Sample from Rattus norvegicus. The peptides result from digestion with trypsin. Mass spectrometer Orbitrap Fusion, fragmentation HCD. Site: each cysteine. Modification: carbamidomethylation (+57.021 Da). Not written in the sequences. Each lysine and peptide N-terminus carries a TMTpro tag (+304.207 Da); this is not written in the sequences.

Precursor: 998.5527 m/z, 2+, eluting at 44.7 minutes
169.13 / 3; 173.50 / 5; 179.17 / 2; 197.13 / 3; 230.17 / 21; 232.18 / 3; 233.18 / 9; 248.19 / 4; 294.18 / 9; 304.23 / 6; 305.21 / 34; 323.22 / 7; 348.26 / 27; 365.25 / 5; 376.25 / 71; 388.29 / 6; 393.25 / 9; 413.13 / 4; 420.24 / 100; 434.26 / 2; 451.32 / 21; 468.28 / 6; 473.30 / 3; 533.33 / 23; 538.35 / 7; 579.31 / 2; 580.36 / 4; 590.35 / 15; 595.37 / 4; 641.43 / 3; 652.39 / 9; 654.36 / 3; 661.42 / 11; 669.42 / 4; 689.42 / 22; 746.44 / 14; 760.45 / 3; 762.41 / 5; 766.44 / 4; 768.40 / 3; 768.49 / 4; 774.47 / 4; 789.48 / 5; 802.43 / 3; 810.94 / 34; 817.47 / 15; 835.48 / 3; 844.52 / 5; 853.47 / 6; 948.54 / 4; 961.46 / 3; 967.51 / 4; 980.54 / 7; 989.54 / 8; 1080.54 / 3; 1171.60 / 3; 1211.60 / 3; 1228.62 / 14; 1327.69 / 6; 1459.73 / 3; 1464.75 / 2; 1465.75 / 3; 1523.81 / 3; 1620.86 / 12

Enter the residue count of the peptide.
Residues: 15.

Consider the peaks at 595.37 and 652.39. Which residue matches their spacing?
The two peaks differ by 57.02; this matches glycine (G), residue mass 57.02.

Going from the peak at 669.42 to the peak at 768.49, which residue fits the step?
Gap: 99.07 | Match: valine (V) | Residue mass: 99.07

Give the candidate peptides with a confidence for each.
* APPVVGGFNSNGGSK (0.90)

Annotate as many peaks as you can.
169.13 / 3 [?]; 173.50 / 5 [?]; 179.17 / 2 [?]; 197.13 / 3 [?]; 230.17 / 21 [?]; 232.18 / 3 [?]; 233.18 / 9 [?]; 248.19 / 4 [?]; 294.18 / 9 [internal PPV]; 304.23 / 6 [?]; 305.21 / 34 [whole tag]; 323.22 / 7 [?]; 348.26 / 27 [a_1]; 365.25 / 5 [?]; 376.25 / 71 [b_1]; 388.29 / 6 [?]; 393.25 / 9 [internal PPVV]; 413.13 / 4 [?]; 420.24 / 100 [?]; 434.26 / 2 [?]; 451.32 / 21 [y_1]; 468.28 / 6 [?]; 473.30 / 3 [b_2]; 533.33 / 23 [?]; 538.35 / 7 [y_2]; 579.31 / 2 [?]; 580.36 / 4 [?]; 590.35 / 15 [?]; 595.37 / 4 [y_3]; 641.43 / 3 [a_4]; 652.39 / 9 [y_4]; 654.36 / 3 [?]; 661.42 / 11 [?]; 669.42 / 4 [b_4]; 689.42 / 22 [?]; 746.44 / 14 [?]; 760.45 / 3 [?]; 762.41 / 5 [y_13++]; 766.44 / 4 [y_5]; 768.40 / 3 [?]; 768.49 / 4 [b_5]; 774.47 / 4 [?]; 789.48 / 5 [?]; 802.43 / 3 [y_14-NH3++]; 810.94 / 34 [y_14++]; 817.47 / 15 [?]; 835.48 / 3 [?]; 844.52 / 5 [?]; 853.47 / 6 [y_6]; 948.54 / 4 [?]; 961.46 / 3 [?]; 967.51 / 4 [y_7]; 980.54 / 7 [?]; 989.54 / 8 [?]; 1080.54 / 3 [?]; 1171.60 / 3 [y_9]; 1211.60 / 3 [y_10-NH3]; 1228.62 / 14 [y_10]; 1327.69 / 6 [y_11]; 1459.73 / 3 [?]; 1464.75 / 2 [?]; 1465.75 / 3 [?]; 1523.81 / 3 [y_13]; 1620.86 / 12 [y_14]

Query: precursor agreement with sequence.
The m/z calculates to 998.5590, so the error is -6.3 ppm.

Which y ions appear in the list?
y1, y2, y3, y4, y5, y6, y7, y9, y10, y11, y13 and y14.